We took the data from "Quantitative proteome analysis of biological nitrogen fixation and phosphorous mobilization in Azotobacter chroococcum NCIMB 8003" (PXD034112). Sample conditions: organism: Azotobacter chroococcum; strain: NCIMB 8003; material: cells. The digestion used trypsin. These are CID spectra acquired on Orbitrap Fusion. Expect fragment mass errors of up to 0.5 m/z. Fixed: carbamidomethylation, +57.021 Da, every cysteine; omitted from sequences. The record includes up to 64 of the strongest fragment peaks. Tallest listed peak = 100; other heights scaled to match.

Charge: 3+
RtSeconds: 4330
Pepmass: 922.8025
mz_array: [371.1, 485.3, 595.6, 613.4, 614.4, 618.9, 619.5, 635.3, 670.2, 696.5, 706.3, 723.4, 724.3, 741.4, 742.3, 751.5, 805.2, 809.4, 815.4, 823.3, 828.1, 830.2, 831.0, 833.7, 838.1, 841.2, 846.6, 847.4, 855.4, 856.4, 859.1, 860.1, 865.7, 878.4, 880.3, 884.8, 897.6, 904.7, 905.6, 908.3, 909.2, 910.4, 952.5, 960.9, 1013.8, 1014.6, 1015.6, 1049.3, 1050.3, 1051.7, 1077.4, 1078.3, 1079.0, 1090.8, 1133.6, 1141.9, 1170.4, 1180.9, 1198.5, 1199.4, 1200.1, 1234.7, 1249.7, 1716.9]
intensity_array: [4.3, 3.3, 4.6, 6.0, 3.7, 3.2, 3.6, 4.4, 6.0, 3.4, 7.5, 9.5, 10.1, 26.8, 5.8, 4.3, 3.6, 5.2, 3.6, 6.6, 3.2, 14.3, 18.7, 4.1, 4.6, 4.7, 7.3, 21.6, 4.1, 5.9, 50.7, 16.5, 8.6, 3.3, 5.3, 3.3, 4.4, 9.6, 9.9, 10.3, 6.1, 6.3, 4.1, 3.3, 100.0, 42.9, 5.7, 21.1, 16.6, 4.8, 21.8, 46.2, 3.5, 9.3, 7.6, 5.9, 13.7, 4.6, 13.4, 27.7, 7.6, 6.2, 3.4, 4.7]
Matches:
1) DLAAGGQGAPLVPAFHQALFADDNSQR 0.99
Formula: C121H184N36O39
Calculated mass: 2765.3521 Da
Mass error: +12.1 ppm
Matched intensity: 44%
Precursor neutral mass: 2765.386 Da
Residues the ladder does not order: D1-A4, P10-V12, P13-L19, A21-R27
Ion assignments: 371.1: b4 | 485.3: b6 | 613.4: b7 | 670.2: b8 | 723.4: b9-H2O | 724.3: b9-NH3 | 741.4: b9 | 742.3: b9 iso1 | 805.2: y7 | 859.1: y15(2+) | 908.3: b19(2+) or y16(2+) | 952.5: y8 | 1013.8: y18(2+) | 1049.3: y19(2+) | 1077.4: y20(2+) | 1170.4: y22(2+) | 1198.5: y23(2+) | 1716.9: y15